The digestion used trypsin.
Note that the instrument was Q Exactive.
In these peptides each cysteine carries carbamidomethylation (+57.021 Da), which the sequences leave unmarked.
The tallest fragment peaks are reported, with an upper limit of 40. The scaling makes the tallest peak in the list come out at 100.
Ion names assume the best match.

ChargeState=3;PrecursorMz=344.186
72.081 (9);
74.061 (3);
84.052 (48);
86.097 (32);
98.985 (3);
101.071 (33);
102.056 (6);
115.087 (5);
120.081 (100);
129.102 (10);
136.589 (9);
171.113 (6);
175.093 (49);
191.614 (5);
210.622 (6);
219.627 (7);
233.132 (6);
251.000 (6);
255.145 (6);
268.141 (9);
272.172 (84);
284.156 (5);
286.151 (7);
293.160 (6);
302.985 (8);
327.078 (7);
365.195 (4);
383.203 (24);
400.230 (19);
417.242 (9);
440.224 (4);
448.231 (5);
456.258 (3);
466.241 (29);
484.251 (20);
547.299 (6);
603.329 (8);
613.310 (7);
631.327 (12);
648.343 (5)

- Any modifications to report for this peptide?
  Negative.

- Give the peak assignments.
  y2 +PR: 272.172
y2++: 136.589
y3 +Q: 400.230
y4 +F: 547.299
y5 +T: 648.343
b2 +ER: 286.151
b3 +P: 383.203
b4 +T: 484.251
y2-NH3: 255.145
b2-H2O: 268.141
b3-H2O: 365.195
b4-H2O: 466.241
b5-H2O: 613.310
a1: 102.056
a4: 456.258
immonium T: 74.061
immonium Q: 101.071
immonium F: 120.081

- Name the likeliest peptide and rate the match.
  #1 ERPTFQPR: confident

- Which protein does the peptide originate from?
  G3BP stress granule assembly factor 2 L homeolog isoform X1 (g3bp2.L, A0A8J0UCJ4), residues 316 to 323 (not unique: other genes encoding it, 1).